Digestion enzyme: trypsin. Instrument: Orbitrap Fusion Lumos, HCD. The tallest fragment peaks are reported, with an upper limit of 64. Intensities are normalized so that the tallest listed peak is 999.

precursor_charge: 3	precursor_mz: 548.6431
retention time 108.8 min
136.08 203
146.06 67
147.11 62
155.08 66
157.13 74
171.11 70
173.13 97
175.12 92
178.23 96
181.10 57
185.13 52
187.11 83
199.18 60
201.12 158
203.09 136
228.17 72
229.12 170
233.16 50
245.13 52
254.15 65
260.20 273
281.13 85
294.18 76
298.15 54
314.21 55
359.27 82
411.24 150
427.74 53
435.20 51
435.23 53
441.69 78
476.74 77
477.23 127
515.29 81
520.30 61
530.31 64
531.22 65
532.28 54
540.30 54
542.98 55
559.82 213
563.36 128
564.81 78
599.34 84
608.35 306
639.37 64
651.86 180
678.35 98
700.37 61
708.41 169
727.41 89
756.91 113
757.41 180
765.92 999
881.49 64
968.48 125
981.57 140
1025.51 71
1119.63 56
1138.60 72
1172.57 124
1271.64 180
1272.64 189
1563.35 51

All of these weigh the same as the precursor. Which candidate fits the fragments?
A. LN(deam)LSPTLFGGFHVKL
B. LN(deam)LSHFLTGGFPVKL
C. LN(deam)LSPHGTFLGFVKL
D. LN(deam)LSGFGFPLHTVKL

Answer: C, LN(deam)LSPHGTFLGFVKL. For the b and y ions, the match counts are 9 for A, 8 for B, 13 for C and 8 for D.

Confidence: near certain, 99%
Assignments: internal-LG at 171.11; a2 at 201.12; internal-VK at 228.17; b2 at 229.12; y2 at 260.20; a3 at 314.21; y3 at 359.27; internal-LSPH at 435.23; b10-H2O^2 at 532.28; y10^2 at 559.82; y5 at 563.36; y11-H2O^2 at 599.34; y11^2 at 608.35; y12^2 at 651.86; y13^2 at 708.41; b14^2 at 756.91; y14-NH3^2 at 757.41; y14^2 at 765.92; b9 at 968.48; y9 at 981.57; b11 at 1138.60